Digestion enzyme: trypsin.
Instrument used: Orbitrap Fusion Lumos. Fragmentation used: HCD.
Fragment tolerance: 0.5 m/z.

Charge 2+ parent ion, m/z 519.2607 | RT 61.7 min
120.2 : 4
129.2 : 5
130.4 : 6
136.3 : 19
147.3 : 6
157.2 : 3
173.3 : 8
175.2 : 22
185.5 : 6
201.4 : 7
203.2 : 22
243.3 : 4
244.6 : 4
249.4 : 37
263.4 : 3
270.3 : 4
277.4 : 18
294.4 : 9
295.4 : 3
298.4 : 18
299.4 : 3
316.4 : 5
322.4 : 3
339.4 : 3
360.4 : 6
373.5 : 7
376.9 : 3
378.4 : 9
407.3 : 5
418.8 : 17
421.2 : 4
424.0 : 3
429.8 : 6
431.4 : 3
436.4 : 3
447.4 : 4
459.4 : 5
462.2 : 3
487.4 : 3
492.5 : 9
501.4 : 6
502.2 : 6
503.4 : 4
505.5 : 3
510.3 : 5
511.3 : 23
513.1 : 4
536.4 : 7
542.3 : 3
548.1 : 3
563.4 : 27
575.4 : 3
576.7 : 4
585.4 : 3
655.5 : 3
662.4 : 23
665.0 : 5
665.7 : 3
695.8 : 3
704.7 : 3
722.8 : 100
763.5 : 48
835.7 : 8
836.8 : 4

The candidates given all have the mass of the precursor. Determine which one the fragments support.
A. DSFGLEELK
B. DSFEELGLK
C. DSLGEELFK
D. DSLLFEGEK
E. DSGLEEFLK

Option C, DSLGEELFK.

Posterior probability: 0.99
Annotation: 120.2 Imm-F | 130.4 y1-NH3+ | 147.3 y1+ | 175.2 a2+ | 203.2 b2+ | 277.4 y2-NH3+ | 294.4 y2+ | 298.4 b3-H2O+ | 373.5 b4+ | 536.4 y4+ | 722.8 y6+ | 835.7 y7+ | 836.8 y7+ 13C